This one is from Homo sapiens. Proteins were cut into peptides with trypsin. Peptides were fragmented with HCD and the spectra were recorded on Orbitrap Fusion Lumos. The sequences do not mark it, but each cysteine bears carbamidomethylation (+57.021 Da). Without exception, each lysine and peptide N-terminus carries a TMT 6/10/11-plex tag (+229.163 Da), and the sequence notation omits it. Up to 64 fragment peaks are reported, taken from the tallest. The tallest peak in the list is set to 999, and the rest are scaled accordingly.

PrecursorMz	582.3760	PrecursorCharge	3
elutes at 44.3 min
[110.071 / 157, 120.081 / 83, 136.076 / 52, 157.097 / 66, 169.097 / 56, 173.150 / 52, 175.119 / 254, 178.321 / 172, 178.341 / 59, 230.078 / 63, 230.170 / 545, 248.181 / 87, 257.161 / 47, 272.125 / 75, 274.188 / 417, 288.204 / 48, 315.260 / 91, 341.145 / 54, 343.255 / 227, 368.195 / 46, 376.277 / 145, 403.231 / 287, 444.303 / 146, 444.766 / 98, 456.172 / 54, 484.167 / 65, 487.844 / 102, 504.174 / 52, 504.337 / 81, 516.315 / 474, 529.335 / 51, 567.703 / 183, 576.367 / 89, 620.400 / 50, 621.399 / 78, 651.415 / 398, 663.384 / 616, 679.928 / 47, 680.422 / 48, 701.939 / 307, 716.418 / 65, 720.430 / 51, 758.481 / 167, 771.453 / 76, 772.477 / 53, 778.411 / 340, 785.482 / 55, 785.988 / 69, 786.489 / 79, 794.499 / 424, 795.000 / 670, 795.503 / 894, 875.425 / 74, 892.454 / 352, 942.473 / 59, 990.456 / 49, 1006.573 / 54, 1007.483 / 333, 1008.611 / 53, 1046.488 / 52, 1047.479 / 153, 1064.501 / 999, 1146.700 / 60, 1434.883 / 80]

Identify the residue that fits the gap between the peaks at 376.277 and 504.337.
gap=128.060; residue=glutamine (Q); residue mass=128.059

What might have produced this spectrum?
LTPTELKQK
ID confidence: 99%

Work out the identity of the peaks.
whole tag 230.170
a1 315.260
b1 343.255
y1 376.277
b2 444.303
y4²⁺ 487.844
y2 504.337
b7²⁺ 621.399
y7²⁺ 651.415
y8²⁺ 701.939
b5 771.453

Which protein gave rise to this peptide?
Bifunctional 3'-phosphoadenosine 5'-phosphosulfate synthase 1 (PAPSS1, O43252), residues 398 to 406.

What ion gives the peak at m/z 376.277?
m/z 376.277 = y1; the last residue (K), charge 1+.